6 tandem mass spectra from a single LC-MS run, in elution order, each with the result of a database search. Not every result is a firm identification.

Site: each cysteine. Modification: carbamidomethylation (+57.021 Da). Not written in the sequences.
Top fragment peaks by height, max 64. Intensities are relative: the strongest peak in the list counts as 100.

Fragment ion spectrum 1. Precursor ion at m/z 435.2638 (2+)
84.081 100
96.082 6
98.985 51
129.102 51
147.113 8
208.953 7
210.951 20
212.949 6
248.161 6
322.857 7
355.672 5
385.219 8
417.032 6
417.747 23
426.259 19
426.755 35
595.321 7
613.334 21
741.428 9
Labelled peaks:
147.113	y1
613.334	y5
741.428	y6
129.102	y1-18
595.321	y5-18
426.259	parent-18(2+)
426.755	parent-17(2+)
84.081	imm. K-17
Call: KKLESHK
Est. probability: 80%
Alternatives: anything else, 20%

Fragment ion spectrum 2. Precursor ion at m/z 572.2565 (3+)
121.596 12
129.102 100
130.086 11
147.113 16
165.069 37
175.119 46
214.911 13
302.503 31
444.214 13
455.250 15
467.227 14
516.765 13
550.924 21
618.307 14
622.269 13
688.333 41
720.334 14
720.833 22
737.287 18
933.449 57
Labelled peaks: none made
Call: no confident match

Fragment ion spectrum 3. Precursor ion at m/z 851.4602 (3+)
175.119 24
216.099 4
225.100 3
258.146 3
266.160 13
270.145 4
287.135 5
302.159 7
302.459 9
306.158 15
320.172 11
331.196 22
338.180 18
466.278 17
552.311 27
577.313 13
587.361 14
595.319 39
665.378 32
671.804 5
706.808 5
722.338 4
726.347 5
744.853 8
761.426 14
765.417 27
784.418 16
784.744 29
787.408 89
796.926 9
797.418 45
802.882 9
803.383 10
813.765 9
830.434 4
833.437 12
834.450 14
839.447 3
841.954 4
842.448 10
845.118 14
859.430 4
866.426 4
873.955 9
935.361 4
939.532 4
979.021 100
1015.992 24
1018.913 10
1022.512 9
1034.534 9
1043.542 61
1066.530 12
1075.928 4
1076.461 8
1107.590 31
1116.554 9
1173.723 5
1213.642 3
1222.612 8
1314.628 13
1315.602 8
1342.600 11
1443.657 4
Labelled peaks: none made
Call: not identified

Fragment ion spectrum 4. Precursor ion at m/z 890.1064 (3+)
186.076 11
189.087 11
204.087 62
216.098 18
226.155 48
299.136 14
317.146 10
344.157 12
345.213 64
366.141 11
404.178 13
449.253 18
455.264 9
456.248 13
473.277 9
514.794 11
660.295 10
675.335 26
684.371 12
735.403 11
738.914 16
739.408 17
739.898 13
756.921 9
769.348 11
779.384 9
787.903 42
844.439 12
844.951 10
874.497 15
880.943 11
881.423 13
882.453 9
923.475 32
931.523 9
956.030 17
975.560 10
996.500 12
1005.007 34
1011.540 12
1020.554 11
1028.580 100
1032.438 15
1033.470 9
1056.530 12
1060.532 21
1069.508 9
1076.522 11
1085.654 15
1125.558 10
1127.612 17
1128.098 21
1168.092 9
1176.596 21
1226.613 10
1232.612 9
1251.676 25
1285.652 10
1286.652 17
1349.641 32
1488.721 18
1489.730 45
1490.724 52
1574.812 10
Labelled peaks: none made
Call: no confident match

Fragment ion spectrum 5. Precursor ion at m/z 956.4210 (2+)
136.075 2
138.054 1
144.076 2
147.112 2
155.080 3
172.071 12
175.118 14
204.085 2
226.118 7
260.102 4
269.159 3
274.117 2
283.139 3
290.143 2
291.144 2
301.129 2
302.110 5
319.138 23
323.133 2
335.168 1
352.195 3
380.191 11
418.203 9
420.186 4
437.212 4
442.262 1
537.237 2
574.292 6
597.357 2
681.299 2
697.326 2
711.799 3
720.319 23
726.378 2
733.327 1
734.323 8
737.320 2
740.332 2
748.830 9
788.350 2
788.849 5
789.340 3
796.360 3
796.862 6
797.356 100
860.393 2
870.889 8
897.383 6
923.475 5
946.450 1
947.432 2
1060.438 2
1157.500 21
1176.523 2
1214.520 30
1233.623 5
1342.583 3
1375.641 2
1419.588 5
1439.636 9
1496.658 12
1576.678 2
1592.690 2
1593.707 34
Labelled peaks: none made
Call: no confident match

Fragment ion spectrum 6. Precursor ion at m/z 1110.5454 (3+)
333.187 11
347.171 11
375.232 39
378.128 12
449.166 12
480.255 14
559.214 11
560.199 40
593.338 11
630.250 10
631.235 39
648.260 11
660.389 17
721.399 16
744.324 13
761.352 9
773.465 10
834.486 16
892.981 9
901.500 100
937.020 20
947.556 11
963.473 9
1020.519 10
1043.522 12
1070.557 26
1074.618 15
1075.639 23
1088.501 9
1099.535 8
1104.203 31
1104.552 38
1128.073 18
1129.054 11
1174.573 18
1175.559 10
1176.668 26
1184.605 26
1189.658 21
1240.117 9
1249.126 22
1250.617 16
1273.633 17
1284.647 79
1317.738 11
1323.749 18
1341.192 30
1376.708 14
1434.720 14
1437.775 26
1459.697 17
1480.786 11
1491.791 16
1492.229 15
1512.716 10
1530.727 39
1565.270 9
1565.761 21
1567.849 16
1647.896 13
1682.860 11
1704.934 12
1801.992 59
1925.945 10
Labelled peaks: none made
Call: no confident match
A peptide near this m/z would explain some peaks: LVTDKELDEMVGEAPGPINFTQLLQLFASR, 3+, precursor 1111.25. Ions: y3 333.187, y4 480.255, y5 593.338, y6 721.399, y7 834.486, b9 1043.522, b10 1174.573, y10 1176.668, b11 1273.633, y11 1323.749, b13 1459.697, b14 1530.727, y15 1704.934, y16 1801.992

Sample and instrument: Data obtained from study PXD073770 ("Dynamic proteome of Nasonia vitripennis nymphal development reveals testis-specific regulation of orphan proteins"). Sample species: Nasonia vitripennis. Proteins were proteolysed with trypsin. Mass spectrometer: Q Exactive HF.